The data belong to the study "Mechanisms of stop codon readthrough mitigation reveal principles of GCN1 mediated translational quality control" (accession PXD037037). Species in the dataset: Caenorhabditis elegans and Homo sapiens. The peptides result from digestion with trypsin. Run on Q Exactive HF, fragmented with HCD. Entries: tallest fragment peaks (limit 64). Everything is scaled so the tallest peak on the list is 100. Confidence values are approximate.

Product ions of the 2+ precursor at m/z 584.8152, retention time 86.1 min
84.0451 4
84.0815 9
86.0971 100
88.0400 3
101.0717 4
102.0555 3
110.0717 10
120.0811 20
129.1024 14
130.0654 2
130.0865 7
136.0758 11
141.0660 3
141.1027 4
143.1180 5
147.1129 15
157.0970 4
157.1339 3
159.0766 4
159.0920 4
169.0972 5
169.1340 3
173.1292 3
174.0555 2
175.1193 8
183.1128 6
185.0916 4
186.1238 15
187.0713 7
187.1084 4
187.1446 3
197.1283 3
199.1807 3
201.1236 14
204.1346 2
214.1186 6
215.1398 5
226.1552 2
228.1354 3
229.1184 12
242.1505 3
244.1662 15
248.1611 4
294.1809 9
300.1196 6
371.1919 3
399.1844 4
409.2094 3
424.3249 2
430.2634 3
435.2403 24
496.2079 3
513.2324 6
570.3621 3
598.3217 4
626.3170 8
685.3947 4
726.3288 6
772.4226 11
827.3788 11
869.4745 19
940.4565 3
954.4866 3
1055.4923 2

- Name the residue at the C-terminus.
  K, lysine.

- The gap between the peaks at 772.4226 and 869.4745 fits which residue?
  The distance between the peaks is 97.0519, which fits the residue mass of proline (P), 97.0528.

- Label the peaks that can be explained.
  Imm-L/I (86.0971); y8++ (435.2403); y8 (869.4745); y1 (147.1129); internal-VN-CO (186.1238); y2 (244.1662); y1-H2O (129.1024); y7 (772.4226); Imm-K-NH3 (84.0815); internal-PSDVNL (626.3170); b2 (187.0713); y1-NH3 (130.0865); internal-PSDVN (513.2324); internal-VN (214.1186); internal-PSD (300.1196); internal-PS (185.0916); internal-PS-CO (157.0970); a2 (159.0766); y6 (685.3947); internal-NL (228.1354); y5 (570.3621); Imm-D (88.0400); y2-H2O (226.1552)

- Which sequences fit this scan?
  1. ADIPSDVNLPK, almost certain, 99%
Likely co-fragmented peptide: LDITSTEDFK, charge 2, m/z 584.79; its peaks: b2 (229.1184); y2 (294.1809); y3 (409.2094); y6 (726.3288); y7 (827.3788); y9 (1055.4923)